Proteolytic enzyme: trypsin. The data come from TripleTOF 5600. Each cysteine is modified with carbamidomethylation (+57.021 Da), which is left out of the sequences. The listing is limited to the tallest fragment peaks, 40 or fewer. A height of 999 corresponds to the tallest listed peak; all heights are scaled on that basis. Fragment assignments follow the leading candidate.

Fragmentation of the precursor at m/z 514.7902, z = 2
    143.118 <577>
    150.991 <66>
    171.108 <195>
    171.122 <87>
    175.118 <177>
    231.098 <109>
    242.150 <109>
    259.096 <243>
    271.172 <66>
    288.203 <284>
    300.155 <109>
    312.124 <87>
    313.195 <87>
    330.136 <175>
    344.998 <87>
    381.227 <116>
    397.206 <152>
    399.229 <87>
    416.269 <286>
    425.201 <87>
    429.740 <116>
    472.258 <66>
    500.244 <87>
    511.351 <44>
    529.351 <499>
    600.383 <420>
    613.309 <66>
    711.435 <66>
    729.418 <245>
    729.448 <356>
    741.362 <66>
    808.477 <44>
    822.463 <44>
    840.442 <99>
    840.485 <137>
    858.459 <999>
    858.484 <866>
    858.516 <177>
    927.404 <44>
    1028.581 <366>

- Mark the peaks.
  175.118 y1 +R, 288.203 y2 +I, 416.269 y3 +Q, 529.351 y4 +L, 600.383 y5 +A, 729.418 y6 +E, 858.459 y7 +E, 429.740 y7²⁺, 300.155 b3 +AVE, 500.244 b5 +EA, 613.309 b6 +L, 271.172 y2-NH3, 399.229 y3-NH3, 840.442 y7-H2O, 143.118 a2, 242.150 int(LQ)

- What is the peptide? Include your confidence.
  AVEEALQIR, 0.99

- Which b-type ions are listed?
  b3, b5 and b6.

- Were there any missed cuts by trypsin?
  No missed sites.

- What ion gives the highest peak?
  Identity of m/z 858.459: y7 - the last 7 residues (EEALQIR), charge 1+.

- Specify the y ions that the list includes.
  y1, y2, y3, y4, y5, y6 and y7.